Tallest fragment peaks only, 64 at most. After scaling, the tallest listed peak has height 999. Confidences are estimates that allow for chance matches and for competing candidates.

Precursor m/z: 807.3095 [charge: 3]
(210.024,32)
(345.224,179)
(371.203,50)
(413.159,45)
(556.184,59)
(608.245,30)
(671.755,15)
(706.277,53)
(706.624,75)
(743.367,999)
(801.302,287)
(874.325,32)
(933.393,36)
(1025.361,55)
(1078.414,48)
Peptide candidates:
- GMDHDSMKGMDHGSMEGMDHSK [60%]
Precursor neutral mass: 2418.907 Da
Ion assignments: 371.20: y3, 413.16: int(HGSM), 556.18: b5, 608.25: y11^2, 671.76: b12^2, 706.28: y19^3, 801.30: precursor-H2O^3, 1025.36: b19^2, 1078.41: y10

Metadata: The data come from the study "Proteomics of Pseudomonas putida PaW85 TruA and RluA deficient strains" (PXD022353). The sample originates from Pseudomonas putida KT2440. Conditions of this sample: strain: PaW85 (KT2440 isogenic); material: whole cells; genotype: rluA deletion; medium: M9 glucose + casamino acids; time: mid-log phase. The peptides result from digestion with trypsin. The measurements were made on LTQ Orbitrap XL.